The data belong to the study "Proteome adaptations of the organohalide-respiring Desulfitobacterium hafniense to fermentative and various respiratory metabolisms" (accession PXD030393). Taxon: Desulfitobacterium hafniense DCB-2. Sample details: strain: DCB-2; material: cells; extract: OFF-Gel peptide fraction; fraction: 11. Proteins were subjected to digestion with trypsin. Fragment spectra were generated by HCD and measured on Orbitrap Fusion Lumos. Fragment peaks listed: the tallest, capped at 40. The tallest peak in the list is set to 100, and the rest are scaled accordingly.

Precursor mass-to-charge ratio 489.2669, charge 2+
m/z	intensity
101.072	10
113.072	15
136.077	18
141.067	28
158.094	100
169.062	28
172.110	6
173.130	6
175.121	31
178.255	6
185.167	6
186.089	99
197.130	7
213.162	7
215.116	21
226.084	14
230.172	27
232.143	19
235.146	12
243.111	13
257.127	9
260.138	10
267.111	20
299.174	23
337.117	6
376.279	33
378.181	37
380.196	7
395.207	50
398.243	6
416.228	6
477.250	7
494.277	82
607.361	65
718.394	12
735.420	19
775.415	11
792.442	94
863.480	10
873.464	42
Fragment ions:
y1+	175.121
y2+	232.143
y3+	395.207
y4+	494.277
y5+	607.361
y6+	735.420
y7+	792.442
y8+	863.480
b2+	186.089
b3+	243.111
y3-NH3+	378.181
y4-NH3+	477.250
y6-NH3+	718.394
y7-NH3+	775.415
b2-NH3+	169.062
b3-NH3+	226.084
a2+	158.094
a3+	215.116
IV-CO internal	185.167
IV internal	213.162
AGQ internal	257.127
GQI internal	299.174
GQIV internal	398.243
immonium Q	101.072
immonium Y	136.077
Top hit: NAGQIVYGR (99%)
Elemental formula: C42H68N14O13
Theoretical neutral mass: 976.5090 Da
Precursor error: +10.4 ppm
Bonds covered: 8 of 8
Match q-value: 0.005
Protein's organism: Desulfitobacterium hafniense
Measured neutral mass: 976.519 Da